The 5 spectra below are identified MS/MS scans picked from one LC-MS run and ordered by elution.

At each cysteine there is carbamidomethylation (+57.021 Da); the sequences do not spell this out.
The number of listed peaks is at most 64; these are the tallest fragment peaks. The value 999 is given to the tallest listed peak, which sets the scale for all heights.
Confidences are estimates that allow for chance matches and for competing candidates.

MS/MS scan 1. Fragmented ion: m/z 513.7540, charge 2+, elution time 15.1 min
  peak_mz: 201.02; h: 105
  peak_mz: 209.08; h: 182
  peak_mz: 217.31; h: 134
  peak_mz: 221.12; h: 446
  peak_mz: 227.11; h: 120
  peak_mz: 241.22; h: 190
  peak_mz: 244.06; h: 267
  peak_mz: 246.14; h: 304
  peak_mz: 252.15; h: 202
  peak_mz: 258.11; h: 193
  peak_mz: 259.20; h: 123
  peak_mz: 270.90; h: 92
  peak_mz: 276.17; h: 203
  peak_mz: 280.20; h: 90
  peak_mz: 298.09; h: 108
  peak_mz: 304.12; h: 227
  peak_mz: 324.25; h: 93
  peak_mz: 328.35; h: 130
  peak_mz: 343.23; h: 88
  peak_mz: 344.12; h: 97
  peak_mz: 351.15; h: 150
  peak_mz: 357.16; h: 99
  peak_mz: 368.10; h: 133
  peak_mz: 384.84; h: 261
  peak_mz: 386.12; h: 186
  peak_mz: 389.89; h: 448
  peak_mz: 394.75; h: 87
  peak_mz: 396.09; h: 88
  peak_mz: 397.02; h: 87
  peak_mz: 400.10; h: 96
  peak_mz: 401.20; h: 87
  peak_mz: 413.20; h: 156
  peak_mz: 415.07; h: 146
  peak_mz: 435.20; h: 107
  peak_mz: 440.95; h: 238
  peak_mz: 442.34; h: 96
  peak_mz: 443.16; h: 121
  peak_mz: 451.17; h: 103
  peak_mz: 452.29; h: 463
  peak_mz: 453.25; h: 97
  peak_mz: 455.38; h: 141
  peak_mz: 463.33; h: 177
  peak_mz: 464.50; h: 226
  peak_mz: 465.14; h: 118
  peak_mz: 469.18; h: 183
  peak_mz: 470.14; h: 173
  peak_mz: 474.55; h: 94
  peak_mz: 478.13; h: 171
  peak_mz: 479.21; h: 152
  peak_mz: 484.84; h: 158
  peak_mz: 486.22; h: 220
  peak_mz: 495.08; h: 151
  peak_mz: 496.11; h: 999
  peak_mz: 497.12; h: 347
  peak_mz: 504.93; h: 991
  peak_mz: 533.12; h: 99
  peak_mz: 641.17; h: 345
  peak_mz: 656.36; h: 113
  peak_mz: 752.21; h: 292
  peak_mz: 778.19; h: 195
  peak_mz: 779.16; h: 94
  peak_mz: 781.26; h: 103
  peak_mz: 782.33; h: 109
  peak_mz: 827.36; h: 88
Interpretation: TFHHEEVK
ID confidence: 0.99
Modified residues: none
Precursor mass error: +0.4 ppm
Species: Bacillus subtilis
Stretches of unproven order: H4-E6, V7-K8
Matched peaks:
precursor-18(2+)	504.93
y6(2+)	389.89
a2	221.12
y5	641.17
y2	246.14
y6	778.19
b3	386.12
y7(2+)	463.33
b3-18	368.10
b6	781.26
y6 isotope	779.16

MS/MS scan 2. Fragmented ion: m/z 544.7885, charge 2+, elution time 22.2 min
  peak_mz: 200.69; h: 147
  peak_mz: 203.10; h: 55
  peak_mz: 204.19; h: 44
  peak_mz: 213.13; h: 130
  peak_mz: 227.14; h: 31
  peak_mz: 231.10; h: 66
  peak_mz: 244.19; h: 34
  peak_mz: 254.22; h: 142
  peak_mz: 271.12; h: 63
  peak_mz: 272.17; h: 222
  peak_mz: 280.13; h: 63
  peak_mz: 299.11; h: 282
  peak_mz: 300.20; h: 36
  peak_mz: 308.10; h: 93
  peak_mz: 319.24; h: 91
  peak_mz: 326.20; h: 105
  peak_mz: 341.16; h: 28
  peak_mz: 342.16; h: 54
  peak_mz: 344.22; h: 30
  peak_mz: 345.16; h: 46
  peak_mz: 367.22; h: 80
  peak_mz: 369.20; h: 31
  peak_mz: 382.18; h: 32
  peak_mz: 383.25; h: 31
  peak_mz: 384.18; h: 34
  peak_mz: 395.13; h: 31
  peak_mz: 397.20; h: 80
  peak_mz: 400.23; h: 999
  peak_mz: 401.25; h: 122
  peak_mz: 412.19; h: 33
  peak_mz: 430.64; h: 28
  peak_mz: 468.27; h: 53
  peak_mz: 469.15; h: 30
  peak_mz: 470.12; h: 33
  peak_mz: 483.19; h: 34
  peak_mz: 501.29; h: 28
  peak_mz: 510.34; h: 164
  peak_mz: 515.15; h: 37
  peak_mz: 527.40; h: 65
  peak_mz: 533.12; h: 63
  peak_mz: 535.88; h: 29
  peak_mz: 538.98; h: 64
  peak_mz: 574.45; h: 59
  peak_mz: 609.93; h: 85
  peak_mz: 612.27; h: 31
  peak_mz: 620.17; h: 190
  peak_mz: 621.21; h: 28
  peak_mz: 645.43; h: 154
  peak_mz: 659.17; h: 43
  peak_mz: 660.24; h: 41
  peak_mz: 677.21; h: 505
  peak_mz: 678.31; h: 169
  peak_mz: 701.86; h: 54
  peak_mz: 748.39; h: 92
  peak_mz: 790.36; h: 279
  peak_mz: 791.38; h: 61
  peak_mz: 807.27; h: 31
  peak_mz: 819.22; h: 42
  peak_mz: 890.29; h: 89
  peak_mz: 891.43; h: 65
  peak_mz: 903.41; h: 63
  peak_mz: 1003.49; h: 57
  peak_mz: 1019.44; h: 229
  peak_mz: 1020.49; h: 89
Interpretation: ANLLGSGNQSK
ID confidence: 0.99
Modified residues: none
Precursor mass error: +0.2 ppm
Species: Bacillus subtilis
Stretches of unproven order: A1-N2, G7-K11
Matched peaks:
y7	677.21
b3	299.11
y8	790.36
y6	620.17
y7 isotope	678.31
y9	903.41
y5	533.12
a3	271.12
y8 isotope	791.38
y3-17	345.16
y7-18	659.17
y5-18	515.15
a4	384.18
b4	412.19
b4-17	395.13
y3-18	344.22
y6 isotope	621.21

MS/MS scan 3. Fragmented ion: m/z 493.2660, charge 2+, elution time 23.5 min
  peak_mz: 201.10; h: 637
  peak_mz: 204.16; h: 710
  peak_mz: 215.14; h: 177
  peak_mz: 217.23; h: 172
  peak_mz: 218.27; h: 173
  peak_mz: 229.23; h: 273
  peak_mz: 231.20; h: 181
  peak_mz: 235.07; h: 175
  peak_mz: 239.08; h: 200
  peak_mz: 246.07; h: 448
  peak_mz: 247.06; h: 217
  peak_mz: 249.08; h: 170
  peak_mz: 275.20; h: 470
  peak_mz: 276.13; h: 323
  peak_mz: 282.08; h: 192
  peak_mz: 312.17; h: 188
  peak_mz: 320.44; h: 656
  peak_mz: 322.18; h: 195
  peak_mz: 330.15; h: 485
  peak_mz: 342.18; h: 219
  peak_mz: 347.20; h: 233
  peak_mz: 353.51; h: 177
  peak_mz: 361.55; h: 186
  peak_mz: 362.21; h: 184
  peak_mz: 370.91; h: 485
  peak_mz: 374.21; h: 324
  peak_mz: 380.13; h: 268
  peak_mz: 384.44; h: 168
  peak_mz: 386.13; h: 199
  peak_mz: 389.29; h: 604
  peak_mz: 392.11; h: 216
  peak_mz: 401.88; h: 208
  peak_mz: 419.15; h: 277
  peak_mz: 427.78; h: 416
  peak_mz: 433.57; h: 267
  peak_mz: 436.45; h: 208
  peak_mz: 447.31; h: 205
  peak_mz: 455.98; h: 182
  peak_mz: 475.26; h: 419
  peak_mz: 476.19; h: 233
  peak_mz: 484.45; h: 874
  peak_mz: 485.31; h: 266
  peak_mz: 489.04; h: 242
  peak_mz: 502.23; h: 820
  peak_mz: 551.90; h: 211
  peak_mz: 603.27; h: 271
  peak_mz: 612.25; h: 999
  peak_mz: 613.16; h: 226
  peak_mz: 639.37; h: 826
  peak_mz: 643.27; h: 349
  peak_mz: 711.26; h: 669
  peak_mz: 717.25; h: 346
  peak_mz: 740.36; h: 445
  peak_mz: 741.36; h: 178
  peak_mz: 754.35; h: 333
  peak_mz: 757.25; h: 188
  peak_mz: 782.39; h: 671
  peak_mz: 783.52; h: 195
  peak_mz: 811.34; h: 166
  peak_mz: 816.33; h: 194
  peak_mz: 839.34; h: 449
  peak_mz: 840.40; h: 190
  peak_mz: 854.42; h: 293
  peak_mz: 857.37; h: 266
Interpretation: MNTHILTR
ID confidence: 0.99
Modified residues: none
Precursor mass error: -0.0 ppm
Species: Bacillus subtilis
Stretches of unproven order: L6-T7
Matched peaks:
precursor-18(2+)	484.45
y5	639.37
y4	502.23
y5(2+)	320.44
y3	389.29
y6(2+)	370.91
b2	246.07
y6	740.36
y7(2+)	427.78
y7	854.42
b3	347.20
y6 isotope	741.36
b7	811.34

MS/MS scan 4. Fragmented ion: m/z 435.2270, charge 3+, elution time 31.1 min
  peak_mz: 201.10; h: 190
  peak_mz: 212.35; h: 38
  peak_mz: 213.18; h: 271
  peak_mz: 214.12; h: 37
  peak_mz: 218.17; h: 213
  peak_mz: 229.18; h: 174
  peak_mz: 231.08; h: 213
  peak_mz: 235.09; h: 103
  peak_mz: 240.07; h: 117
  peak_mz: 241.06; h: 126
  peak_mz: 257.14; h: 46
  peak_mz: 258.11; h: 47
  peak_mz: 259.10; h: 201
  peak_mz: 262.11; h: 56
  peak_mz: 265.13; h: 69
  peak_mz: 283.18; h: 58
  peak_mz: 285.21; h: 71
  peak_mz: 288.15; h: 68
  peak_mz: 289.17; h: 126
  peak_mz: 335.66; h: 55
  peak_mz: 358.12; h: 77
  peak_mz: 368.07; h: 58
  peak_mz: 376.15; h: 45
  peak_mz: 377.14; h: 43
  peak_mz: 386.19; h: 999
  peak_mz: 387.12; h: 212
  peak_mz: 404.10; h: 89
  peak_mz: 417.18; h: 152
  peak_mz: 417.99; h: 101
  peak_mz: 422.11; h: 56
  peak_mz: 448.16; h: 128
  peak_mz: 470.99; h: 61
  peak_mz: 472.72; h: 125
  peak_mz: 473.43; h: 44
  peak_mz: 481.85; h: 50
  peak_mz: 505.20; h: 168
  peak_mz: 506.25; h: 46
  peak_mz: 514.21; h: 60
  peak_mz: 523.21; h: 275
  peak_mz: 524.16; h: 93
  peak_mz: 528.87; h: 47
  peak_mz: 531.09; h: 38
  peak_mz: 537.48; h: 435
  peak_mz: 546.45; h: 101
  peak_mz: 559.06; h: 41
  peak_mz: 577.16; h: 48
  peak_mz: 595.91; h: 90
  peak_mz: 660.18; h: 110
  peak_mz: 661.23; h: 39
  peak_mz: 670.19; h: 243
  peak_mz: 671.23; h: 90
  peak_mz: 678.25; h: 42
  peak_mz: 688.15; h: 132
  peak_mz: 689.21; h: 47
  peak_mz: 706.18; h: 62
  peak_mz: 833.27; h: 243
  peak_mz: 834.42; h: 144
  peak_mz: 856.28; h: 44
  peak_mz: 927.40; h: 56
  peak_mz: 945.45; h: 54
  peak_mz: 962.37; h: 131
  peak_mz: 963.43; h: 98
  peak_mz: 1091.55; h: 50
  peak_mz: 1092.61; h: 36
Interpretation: LVEEYFHPAAK
ID confidence: 0.99
Modified residues: none
Precursor mass error: -1.3 ppm
Species: Bacillus subtilis
Stretches of unproven order: A10-K11
Matched peaks:
y4	386.19
y9-18(2+)	537.48
y5	523.21
b2	213.18
y6	670.19
y7	833.27
y2	218.17
y4 isotope	387.12
y2-17	201.10
y7(2+)	417.18
y7 isotope	834.42
y8	962.37
y3	289.17
y8-18(2+)	472.72
y9(2+)	546.45
y8 isotope	963.43
y5 isotope	524.16
y10(2+)	595.91
y6 isotope	671.23
b4	470.99
y4-18	368.07
y5(2+)	262.11
y6(2+)	335.66
y9	1091.55
y8(2+)	481.85
y9 isotope	1092.61

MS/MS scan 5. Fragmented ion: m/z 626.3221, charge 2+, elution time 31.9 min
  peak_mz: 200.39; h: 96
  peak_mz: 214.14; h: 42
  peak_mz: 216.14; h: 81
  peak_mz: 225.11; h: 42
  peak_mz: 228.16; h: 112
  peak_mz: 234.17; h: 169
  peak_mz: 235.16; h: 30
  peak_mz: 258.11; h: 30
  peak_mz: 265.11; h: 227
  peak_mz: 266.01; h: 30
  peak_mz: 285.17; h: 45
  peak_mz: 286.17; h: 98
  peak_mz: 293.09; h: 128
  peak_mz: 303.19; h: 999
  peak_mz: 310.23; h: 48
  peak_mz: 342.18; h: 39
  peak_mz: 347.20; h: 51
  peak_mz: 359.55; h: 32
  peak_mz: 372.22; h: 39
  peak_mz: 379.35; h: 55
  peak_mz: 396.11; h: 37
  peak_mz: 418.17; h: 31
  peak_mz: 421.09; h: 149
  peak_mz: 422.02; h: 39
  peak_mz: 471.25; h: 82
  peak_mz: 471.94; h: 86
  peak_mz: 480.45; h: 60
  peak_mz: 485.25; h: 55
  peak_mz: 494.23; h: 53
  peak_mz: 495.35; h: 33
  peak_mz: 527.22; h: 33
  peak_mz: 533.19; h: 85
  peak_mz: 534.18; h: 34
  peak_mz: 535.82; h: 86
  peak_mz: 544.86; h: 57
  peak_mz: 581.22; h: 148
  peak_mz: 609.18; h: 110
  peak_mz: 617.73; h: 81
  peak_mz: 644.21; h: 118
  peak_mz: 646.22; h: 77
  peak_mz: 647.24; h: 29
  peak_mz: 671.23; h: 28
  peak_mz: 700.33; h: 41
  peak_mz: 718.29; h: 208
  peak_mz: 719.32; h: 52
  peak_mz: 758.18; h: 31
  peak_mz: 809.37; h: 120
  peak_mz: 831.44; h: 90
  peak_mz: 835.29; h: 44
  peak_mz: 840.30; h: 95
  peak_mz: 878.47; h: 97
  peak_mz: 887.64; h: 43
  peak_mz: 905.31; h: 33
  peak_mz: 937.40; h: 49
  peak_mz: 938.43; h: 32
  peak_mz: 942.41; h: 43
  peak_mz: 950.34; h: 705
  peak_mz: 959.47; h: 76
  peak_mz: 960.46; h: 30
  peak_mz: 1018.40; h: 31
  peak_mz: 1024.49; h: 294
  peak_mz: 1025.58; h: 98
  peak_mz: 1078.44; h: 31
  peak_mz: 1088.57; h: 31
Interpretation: YEQIHSFLSK
ID confidence: 0.99
Modified residues: none
Precursor mass error: +0.1 ppm
Species: Bacillus subtilis
Stretches of unproven order: S9-K10
Matched peaks:
a2	265.11
y6	718.29
y2	234.17
b3	421.09
y5	581.22
b2	293.09
y7	831.44
y9-18(2+)	535.82
y8-18(2+)	471.25
y2-18	216.14
y8	959.47
y4	494.23
y6 isotope	719.32
y3	347.20
y8-17	942.41
y6-18	700.33
b3 isotope	422.02
b4	534.18
b7	905.31
b8	1018.40
y9	1088.57
b6	758.18
y8 isotope	960.46
b5	671.23

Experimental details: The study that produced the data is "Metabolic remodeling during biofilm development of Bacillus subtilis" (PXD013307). The specimen is from Bacillus subtilis subsp. subtilis NCIB 3610 = ATCC 6051 = DSM 10. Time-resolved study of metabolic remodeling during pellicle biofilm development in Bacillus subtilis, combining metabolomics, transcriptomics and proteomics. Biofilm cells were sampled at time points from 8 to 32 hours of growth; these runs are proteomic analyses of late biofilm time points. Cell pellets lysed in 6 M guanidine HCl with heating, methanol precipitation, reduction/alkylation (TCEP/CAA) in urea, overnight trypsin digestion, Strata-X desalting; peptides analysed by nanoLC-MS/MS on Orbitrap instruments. The sample: strain: NCIB 3610; material: pellicle biofilm cells; time: 32 h. For digestion, trypsin was used. Which fragmentation method? HCD. Fragment m/z values are accurate only to about 0.5.